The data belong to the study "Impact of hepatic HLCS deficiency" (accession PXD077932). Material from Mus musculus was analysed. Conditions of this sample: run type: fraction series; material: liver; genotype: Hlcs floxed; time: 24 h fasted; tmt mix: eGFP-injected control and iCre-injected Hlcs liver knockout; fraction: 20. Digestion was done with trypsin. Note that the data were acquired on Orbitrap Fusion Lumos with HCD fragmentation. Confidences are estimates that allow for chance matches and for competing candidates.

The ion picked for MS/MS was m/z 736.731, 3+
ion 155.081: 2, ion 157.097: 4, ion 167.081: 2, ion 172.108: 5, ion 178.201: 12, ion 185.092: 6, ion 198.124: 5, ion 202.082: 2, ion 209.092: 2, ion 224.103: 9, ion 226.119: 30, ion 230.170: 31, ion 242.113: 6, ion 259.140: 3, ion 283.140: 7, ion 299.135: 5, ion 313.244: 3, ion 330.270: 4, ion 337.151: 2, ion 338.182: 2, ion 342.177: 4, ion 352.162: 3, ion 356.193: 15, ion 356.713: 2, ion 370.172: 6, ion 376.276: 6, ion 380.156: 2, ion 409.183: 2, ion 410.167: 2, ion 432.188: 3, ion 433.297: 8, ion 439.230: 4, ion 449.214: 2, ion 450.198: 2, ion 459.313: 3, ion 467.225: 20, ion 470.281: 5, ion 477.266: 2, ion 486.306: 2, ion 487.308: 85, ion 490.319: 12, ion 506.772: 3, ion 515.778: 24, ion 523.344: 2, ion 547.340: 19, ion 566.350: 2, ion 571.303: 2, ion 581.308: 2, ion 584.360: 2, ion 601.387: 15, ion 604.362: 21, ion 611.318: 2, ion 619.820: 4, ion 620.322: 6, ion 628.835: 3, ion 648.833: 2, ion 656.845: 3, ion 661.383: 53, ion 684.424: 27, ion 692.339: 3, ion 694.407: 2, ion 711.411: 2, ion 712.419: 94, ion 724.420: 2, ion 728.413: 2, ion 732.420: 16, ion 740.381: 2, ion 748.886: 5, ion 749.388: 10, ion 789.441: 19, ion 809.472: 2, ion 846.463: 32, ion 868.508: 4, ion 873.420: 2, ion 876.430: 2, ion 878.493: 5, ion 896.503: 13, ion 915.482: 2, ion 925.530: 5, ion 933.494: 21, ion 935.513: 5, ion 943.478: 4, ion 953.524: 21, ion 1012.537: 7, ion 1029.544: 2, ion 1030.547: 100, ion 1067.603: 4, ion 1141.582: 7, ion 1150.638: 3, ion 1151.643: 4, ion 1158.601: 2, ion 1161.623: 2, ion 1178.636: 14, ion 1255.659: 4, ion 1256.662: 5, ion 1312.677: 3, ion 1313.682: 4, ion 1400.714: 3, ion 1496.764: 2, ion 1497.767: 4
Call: K[TMT6plex]EPQPSGPQPSGGAGGGGGK[TMT6plex] (confidence 95%)
Matched intensity: 85% | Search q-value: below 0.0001 | Observed mass: 2207.171 Da
Peak identities: 1030.547 = y11+ | 712.419 = b4+ | 487.308 = b2+ | 661.383 = y6+ | 846.463 = y9+ | 230.170 = tag ion | 226.119 = int PQ | 684.424 = a4+ | 515.778 = y11++ | 953.524 = b7+ | 604.362 = y5+ | 933.494 = y10+ | 467.225 = int PQPSG | 789.441 = y8+ | 547.340 = y4+ | 732.420 = y7+ | 1178.636 = b9+ | 896.503 = b6+ | 490.319 = y3+ | 224.103 = int PSG-H2O | 433.297 = y2+ | 283.140 = int GPQ | 1141.582 = y12-NH3+ | 1012.537 = y11-H2O+ | 370.172 = int QPSG | 242.113 = int PSG | 185.092 = int PS | 376.276 = y1+ | 198.124 = int PQ-CO | 1256.662 = y13+ isotope | 935.513 = b7-H2O+ | 748.886 = y16++ | 299.135 = int PSGG | 470.281 = b2-NH3+ | 878.493 = b6-H2O+ | 925.530 = a7+ | 1313.682 = y14+ isotope | 330.270 = a1+ | 1255.659 = y13+ | 868.508 = a6+ | 157.097 = int PS-CO | 619.820 = y13-NH3++ | 459.313 = a2+ | 506.772 = y11-H2O++ | 1312.677 = y14+ | 1150.638 = a9+ | 656.845 = y14++ | 167.081 = int PS-H2O | 584.360 = b3+ | 155.081 = int GP | 694.407 = b4-H2O+ | 477.266 = b7++ | 581.308 = b9-NH3++ | 915.482 = y10-H2O+ | 566.350 = b3-H2O+ | 1496.764 = y16+ | 1158.601 = y12+ | 202.082 = int SGG | 356.713 = b4++ | 809.472 = b5+